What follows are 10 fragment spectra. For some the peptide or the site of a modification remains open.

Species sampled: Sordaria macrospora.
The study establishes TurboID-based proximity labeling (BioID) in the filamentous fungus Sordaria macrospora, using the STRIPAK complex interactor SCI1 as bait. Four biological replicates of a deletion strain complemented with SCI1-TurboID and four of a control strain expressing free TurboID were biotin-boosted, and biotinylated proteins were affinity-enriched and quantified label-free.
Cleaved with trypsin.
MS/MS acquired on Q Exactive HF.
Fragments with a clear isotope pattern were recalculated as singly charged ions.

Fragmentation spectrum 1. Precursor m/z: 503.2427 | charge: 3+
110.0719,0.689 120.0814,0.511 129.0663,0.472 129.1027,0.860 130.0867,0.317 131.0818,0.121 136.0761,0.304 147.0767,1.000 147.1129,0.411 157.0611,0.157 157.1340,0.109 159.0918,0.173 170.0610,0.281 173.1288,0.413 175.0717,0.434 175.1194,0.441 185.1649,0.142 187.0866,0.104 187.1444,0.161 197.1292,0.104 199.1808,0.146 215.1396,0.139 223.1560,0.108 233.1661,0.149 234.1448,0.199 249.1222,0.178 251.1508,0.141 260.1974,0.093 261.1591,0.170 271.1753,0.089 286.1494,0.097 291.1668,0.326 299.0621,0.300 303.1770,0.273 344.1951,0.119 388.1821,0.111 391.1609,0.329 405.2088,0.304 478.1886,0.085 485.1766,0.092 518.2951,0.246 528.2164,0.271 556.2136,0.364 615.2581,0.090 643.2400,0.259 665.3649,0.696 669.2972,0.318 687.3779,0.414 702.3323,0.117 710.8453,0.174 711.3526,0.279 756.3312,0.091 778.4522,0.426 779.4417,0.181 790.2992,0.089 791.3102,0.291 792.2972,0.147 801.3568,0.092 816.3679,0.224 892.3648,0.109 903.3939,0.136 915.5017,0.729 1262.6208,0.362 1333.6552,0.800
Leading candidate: SSAD[-18.0106]SYHLFINGSK
Reliability: 0.70
Also possible: SSADS[-18.0106]YHLFINGSK (confidence 0.15)
Protein's organism: Sordaria macrospora; Neutral mass: 1506.706 Da
Fragment ions, assuming the first:
110.07	imm. H
120.08	imm. F
129.10	y1-H2O
130.09	y1-NH3
136.08	imm. Y
147.08	a2
147.11	y1
157.06	b2-H2O
175.07	b2
223.16	int HL-CO
233.17	int LF-CO
234.14	y2
251.15	int HL
261.16	int LF
291.17	y3
388.18	y4-NH3
405.21	y4
485.18	int D[-18.0106]SYH
518.30	y5
665.36	y6
702.33	y13-NH3++
710.85	y13++
711.35	y13++ isotope
778.45	y7
915.50	y8
1262.62	y11
1333.66	y12

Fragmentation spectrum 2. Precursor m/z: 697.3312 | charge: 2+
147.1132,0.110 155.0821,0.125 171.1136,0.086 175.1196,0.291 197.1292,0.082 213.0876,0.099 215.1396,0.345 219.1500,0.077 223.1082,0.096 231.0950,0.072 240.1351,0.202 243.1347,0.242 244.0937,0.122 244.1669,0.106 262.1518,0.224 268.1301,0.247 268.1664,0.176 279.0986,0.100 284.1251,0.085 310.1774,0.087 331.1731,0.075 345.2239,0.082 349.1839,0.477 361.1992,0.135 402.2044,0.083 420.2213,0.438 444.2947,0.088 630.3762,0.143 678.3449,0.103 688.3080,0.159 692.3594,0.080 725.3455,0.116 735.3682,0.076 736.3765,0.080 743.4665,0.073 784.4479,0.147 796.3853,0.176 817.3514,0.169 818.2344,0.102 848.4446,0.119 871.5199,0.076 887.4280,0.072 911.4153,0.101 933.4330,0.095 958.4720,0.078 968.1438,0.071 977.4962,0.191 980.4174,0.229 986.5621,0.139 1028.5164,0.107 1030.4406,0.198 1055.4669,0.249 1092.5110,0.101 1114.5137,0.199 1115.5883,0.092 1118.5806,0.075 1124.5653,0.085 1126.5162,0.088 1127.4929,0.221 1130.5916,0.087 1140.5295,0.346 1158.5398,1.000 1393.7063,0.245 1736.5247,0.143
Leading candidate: [+27.9949]-TTADEGVM[+15.9949]ALWR
Reliability: 0.25
Also possible: T[+27.9949]TADEGVM[+15.9949]ALWR (confidence 0.05); TT[+27.9949]ADEGVM[+15.9949]ALWR (confidence 0.05)
Neutral mass: 1392.648 Da
Fragment ions, assuming the first:
175.12	y1
213.09	b2-H2O
231.10	b2
284.13	b3-H2O
361.20	y2
688.31	parent-H2O++
692.36	y5
784.45	y7-CH4SO
848.44	y7
977.50	y8
1028.52	y9-CH4SO
1092.51	y9

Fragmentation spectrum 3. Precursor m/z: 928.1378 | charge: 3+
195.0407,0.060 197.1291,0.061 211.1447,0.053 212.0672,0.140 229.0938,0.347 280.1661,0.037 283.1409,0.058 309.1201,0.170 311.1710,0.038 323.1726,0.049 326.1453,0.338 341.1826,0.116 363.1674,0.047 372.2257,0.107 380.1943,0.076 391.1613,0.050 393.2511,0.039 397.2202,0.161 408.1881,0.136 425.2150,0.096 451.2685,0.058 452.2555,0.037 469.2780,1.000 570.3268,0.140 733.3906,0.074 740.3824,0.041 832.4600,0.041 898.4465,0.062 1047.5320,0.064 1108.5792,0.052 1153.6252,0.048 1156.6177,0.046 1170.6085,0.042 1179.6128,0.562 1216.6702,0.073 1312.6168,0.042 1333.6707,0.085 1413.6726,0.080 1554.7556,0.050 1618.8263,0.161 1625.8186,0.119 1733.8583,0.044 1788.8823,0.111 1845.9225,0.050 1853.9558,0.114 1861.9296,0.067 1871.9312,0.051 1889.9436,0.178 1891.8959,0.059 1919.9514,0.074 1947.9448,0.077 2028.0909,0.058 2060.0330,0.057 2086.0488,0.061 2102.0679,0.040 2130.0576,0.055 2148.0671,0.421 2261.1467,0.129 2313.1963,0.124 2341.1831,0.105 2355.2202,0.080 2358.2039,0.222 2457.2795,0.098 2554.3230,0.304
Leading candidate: NNPVPIS[+27.9949]ISVDTWDRDIVYTPPQK
Reliability: 0.45
Also possible: NNPVPISIS[+27.9949]VDTWDRDIVYTPPQK (confidence 0.40)
Protein's organism: Sordaria macrospora; Neutral mass: 2781.392 Da
Fragment ions, assuming the first:
197.13	int PV
211.14	int PI
212.07	b2-NH3
229.09	b2
309.12	b3-NH3
311.17	int NPV
323.17	int PPQ
326.15	b3
372.23	y3
397.22	a4
408.19	b4-NH3
425.22	b4
451.27	y4-H2O
452.26	y4-NH3
469.28	y4
570.33	y5
733.39	y6
832.46	y7
1170.61	y20-H2O++
1179.61	y20++
1216.67	y10
1618.83	y13
1733.86	y14
1919.95	y16
2130.06	y18-H2O
2148.07	y18
2261.15	y19
2341.18	y20-NH3
2358.20	y20
2457.28	y21
2554.32	y22

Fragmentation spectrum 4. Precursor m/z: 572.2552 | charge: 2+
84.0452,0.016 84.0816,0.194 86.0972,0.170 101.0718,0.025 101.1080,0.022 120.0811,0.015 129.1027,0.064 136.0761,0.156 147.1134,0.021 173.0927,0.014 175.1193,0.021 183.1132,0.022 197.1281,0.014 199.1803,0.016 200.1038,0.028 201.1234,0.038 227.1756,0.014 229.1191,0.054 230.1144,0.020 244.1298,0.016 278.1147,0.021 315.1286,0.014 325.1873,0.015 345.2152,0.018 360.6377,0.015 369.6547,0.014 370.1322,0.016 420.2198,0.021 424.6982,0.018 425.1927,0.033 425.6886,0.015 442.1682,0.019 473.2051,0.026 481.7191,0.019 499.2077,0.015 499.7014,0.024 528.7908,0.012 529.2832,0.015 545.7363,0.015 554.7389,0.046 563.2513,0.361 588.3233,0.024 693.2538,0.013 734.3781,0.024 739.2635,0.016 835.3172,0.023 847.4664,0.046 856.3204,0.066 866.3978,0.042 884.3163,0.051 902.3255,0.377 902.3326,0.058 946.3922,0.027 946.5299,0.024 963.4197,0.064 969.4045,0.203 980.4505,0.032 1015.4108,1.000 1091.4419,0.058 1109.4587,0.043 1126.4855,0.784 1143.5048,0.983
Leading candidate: YNLEYYLK with a calcium ion in place of two protons (+37.947 Da) (unlocalised)
Reliability: 0.35
Also possible: none found
Neutral mass: 1142.496 Da
Fragment ions:
84.08	imm. K-NH3
86.10	imm. L/I
101.11	imm. K
129.10	y1-H2O
136.08	imm. Y
147.11	y1
278.11	b2
424.70	y6-H2O++
425.19	y6-NH3++
481.72	y7-H2O++
563.25	parent-H2O++
856.32	a6
866.40	y6
884.32	b6
963.42	y7-NH3
980.45	y7
1143.50	parent

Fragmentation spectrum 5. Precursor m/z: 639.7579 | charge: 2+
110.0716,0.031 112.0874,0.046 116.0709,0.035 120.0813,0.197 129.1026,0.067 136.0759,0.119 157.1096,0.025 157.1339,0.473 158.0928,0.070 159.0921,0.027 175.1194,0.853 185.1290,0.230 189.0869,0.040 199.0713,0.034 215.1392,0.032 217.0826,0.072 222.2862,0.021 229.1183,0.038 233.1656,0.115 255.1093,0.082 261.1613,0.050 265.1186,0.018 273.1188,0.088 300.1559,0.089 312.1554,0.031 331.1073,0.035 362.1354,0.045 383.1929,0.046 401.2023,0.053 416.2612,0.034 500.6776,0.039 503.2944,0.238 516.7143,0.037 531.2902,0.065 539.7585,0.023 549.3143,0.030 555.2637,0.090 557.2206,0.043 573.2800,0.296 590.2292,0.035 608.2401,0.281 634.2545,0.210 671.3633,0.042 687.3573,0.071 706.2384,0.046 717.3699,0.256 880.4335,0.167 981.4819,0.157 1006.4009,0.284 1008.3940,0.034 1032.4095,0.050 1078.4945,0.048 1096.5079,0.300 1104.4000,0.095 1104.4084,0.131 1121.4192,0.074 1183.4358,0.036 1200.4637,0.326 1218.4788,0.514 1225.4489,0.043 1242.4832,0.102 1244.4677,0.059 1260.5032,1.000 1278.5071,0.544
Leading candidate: unassigned
Neutral mass: 1277.501 Da

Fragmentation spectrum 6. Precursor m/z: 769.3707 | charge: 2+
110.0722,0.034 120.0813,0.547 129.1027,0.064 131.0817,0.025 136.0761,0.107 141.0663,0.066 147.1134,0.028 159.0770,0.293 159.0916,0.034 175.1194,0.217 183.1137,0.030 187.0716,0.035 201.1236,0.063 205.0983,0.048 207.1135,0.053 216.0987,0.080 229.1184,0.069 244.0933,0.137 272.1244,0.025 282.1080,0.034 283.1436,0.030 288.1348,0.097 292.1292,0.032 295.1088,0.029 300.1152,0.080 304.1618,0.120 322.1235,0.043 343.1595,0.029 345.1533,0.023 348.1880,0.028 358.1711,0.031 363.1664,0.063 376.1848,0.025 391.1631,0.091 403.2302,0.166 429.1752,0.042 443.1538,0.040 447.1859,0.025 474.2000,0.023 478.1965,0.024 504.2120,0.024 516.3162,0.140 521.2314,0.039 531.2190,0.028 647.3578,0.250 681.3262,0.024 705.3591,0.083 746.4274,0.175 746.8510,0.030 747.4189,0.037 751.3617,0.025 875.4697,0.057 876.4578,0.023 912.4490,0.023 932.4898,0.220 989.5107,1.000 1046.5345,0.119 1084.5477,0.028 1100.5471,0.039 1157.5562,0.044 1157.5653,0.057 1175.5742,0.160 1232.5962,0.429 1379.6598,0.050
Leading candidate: ASFGE[+57.0215]GGEVMLVER
Reliability: 0.65
Also possible: ASFGEGGE[+57.0215]VMLVER (confidence 0.05)
Neutral mass: 1536.727 Da
Fragment ions, assuming the first:
120.08	imm. F
131.08	a2
141.07	b2-H2O
159.08	b2
175.12	y1
187.07	int GE
201.12	int EV-CO
205.10	int FG
216.10	int GE[+57.0215]-CO
229.12	int EV
244.09	int GE[+57.0215]
288.13	b3-H2O
292.13	int SFG
304.16	y2
343.16	int GGEV
345.15	b4-H2O
363.17	b4
391.16	int FGE[+57.0215]
403.23	y3
478.20	int SFGE[+57.0215]
516.32	y4
531.22	b5-H2O
647.36	y5
681.33	y12-H2O++
746.43	y6
875.47	y7
932.49	y8
989.51	y9
1157.57	y10-H2O
1175.57	y10
1232.60	y11
1379.66	y12

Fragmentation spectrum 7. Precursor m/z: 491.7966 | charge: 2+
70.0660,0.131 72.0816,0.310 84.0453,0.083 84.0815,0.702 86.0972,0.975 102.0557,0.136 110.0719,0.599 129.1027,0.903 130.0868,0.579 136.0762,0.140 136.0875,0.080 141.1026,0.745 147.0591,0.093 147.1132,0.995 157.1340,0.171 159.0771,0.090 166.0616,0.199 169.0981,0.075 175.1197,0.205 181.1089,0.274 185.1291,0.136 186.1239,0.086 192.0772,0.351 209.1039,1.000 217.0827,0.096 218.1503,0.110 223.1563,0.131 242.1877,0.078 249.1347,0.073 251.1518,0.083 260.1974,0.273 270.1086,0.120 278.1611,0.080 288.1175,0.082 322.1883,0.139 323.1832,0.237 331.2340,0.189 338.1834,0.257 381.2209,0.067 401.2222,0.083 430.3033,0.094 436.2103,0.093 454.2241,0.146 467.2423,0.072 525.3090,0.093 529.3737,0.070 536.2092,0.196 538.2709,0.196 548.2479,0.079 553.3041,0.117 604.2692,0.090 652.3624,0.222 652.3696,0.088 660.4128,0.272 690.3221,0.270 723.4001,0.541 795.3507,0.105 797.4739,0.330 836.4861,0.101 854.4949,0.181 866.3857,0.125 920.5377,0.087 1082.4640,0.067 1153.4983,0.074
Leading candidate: K[+57.0215]HMVVALK
Reliability: 0.45
Also possible: [+57.0215]-KHMVVALK (confidence 0.25)
Neutral mass: 981.579 Da
Fragment ions, assuming the first:
72.08	imm. V
84.08	imm. K-NH3
86.10	imm. L/I
110.07	imm. H
129.10	y1-H2O
130.09	y1-NH3
147.11	y1
157.13	int AL-CO
185.13	int AL
242.19	y2-H2O
260.20	y2
323.18	b2
331.23	y3
401.22	int MVVA
430.30	y4
436.21	b3-H2O
454.22	b3
467.24	int HMVV
529.37	y5
652.36	b5
660.41	y6
723.40	b6
797.47	y7
836.49	b7

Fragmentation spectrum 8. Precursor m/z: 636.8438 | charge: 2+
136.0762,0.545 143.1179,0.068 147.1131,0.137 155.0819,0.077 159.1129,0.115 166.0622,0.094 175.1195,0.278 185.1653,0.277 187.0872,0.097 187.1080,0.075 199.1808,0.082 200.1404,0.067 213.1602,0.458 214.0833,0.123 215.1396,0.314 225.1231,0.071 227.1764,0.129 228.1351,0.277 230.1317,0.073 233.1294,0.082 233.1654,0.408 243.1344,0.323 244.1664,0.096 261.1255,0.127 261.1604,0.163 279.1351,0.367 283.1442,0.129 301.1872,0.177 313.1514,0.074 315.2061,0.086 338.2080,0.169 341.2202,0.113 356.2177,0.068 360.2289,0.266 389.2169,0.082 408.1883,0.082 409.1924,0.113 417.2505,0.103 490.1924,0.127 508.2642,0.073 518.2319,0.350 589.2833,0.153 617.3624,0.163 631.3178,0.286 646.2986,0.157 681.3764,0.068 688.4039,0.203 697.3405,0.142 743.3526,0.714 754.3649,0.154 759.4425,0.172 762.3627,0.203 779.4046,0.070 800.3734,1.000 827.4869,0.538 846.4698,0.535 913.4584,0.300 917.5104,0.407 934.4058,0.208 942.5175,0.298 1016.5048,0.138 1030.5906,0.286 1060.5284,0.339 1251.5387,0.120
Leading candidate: IVFIGPPGS[+27.9949]AMR
Reliability: 0.80
Also possible: none found
Neutral mass: 1271.673 Da
Fragment ions:
175.12	y1
185.17	a2
213.16	b2
360.23	b3
417.25	int VFIG
646.30	y6
743.35	y7
800.37	y8
913.46	y9
1060.53	y10

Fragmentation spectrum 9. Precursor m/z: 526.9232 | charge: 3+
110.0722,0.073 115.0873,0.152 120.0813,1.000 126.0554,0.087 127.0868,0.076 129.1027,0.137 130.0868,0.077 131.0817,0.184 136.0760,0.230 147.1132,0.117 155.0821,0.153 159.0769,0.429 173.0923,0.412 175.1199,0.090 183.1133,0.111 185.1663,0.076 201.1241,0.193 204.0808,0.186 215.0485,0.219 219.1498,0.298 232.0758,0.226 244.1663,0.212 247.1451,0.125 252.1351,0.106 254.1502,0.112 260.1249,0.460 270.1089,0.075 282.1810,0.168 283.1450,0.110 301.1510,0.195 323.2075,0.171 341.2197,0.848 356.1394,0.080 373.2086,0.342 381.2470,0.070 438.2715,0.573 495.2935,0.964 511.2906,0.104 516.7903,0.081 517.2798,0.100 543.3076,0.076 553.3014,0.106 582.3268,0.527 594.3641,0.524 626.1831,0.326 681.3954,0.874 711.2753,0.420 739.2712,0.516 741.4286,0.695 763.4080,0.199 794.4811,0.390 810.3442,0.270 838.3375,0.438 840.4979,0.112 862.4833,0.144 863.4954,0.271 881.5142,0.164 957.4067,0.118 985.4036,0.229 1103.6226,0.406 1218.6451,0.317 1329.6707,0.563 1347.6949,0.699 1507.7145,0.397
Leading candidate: unidentified
Neutral mass: 1577.748 Da

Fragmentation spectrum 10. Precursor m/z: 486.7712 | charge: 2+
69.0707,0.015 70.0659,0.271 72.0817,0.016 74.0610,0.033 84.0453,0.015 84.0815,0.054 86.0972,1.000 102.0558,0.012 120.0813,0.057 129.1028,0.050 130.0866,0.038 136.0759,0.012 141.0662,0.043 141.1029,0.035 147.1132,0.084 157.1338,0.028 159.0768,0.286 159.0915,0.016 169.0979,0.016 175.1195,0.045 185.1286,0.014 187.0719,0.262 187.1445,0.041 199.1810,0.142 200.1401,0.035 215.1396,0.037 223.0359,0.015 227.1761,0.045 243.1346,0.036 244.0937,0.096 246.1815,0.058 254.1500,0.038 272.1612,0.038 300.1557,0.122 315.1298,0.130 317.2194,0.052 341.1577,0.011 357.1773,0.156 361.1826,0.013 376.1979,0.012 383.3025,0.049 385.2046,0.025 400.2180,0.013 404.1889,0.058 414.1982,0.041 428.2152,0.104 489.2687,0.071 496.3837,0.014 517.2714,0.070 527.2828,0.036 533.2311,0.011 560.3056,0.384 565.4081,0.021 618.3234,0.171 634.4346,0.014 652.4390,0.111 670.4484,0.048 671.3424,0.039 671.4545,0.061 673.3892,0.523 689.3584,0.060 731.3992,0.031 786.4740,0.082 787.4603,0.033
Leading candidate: DAILAD[+57.0215]AVK
Reliability: 0.90
Also possible: none found
Modified residues: carbamidomethylation on D6; Precursor mass error: -0.9 ppm; Share of listed intensity explained: 70%; Bond coverage: 7 of 8; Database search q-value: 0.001; Protein's organism: Sordaria macrospora; Neutral mass: 971.528 Da
Fragment ions:
72.08	imm. V
84.08	imm. K-NH3
86.10	imm. L/I
129.10	y1-H2O
130.09	y1-NH3
147.11	y1
157.13	int AI-CO
159.08	a2
185.13	int AI
187.07	b2
199.18	int IL-CO
227.18	int IL
244.09	int AD[+57.0215]
246.18	y2
272.16	a3
300.16	b3
315.13	int AD[+57.0215]A
317.22	y3
357.18	int LAD[+57.0215]
414.20	int AD[+57.0215]AV
428.22	int LAD[+57.0215]A
489.27	y4
560.31	y5
673.39	y6
786.47	y7